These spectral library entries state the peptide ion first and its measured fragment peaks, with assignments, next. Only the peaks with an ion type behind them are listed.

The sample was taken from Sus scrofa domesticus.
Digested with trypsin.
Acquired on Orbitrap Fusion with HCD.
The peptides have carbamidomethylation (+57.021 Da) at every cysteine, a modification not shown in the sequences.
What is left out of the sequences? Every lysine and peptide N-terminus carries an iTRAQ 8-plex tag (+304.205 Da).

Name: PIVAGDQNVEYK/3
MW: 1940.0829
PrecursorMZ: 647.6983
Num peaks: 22
129.07 7 internal-AG
136.08 29 Y immonium
173.06 11 internal-GD
201.12 6 internal-VE-28
229.12 6 internal-VE
243.11 9 internal-QN
244.09 24 internal-DQ
343.16 8 internal-NVE
372.15 8 internal-AGDQ
402.26 9 b1
451.31 84 y1
487.35 26 a2
515.34 100 b2
586.42 14 a3
685.45 40 b4
725.41 21 y3-18
742.47 15 b5
743.42 54 y3
842.49 10 y4
857.50 31 b6
985.56 22 b7
1099.60 24 b8
Reliability: 0.99